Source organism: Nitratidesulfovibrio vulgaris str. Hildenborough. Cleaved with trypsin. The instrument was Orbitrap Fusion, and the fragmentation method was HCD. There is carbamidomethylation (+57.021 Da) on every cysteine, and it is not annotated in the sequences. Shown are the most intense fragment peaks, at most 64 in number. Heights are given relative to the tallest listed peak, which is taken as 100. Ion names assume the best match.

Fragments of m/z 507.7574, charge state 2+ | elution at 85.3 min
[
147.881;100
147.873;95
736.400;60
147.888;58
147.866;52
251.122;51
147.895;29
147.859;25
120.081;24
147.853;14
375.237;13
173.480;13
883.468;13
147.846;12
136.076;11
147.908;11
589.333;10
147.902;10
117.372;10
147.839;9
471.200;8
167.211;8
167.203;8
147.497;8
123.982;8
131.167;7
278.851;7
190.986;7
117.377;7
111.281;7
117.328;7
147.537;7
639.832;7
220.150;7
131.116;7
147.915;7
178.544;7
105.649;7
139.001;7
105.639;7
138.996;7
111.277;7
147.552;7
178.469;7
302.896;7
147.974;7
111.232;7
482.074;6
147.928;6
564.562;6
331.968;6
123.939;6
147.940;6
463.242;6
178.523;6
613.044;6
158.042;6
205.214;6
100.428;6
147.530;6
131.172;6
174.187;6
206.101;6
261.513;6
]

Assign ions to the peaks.
375.237 y3; 589.333 y5; 736.400 y6; 883.468 y7; 251.122 a2; 120.081 imm F

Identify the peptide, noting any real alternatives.
  MFFVDLSR (very strong, 98%)

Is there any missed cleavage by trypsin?
There are none.

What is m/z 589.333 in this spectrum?
m/z 589.333 is identified as y5, representing the last 5 residues (VDLSR), charge 1+.

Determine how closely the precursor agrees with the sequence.
The computed m/z is 507.7575; the error is therefore -0.2 ppm.